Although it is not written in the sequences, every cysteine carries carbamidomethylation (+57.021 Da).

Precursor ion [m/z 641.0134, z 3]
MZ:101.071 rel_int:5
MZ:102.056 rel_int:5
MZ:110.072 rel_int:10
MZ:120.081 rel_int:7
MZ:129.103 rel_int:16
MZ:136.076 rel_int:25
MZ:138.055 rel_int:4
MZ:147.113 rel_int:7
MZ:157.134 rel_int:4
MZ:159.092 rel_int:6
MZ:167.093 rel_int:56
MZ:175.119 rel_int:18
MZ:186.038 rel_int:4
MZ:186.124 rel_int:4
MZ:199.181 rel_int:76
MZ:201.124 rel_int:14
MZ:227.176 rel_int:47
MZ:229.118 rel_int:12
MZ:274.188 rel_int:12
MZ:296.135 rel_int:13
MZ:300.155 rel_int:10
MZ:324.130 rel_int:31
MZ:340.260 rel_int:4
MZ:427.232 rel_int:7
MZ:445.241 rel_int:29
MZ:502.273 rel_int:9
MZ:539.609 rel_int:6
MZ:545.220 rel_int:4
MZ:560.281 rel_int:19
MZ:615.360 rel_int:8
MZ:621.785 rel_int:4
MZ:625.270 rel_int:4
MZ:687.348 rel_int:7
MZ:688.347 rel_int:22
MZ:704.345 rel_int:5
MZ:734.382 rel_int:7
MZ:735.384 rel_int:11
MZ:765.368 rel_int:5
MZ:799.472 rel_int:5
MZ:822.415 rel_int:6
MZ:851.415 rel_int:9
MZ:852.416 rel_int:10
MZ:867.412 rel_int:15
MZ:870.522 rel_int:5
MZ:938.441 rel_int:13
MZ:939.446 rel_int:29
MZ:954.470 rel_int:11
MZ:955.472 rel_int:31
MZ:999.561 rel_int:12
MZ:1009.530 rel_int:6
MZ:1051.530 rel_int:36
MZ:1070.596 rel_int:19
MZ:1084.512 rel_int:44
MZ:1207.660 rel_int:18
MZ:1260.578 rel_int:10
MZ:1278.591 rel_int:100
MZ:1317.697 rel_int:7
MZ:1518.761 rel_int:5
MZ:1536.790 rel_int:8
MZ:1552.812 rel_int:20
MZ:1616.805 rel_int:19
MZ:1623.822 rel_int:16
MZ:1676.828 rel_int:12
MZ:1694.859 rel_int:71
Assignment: IIASGGSQHAEAALLNVNR
How sure: 99%
Modified residues: none
Precursor error: +0.3 ppm
Bond coverage: 11 of 18
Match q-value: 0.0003
Order taken from the database: G5-Q8, A13-L14, N16-N18
Assignments:
* 175.119 = y1+
* 502.273 = y4+
* 615.360 = y5+
* 799.472 = y7+
* 870.522 = y8+
* 999.561 = y9+
* 1070.596 = y10+
* 1207.660 = y11+
* 1536.790 = y15+
* 1623.822 = y16+
* 1694.859 = y17+
* 227.176 = b2+
* 1051.530 = b11+
* 1317.697 = y12-H2O+
* 199.181 = a2+
* 101.071 = immonium Q
* 102.056 = immonium E
* 110.072 = immonium H

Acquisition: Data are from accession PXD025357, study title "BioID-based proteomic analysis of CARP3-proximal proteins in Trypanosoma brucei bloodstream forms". The sample was taken from Trypanosoma brucei. Sample conditions: material: cells; time: bloodstream form. Enzyme used for proteolysis: trypsin. Instrument = Q Exactive. Peaks come from MaxQuant's processed lists, in which most multiply charged fragments are given as 1+.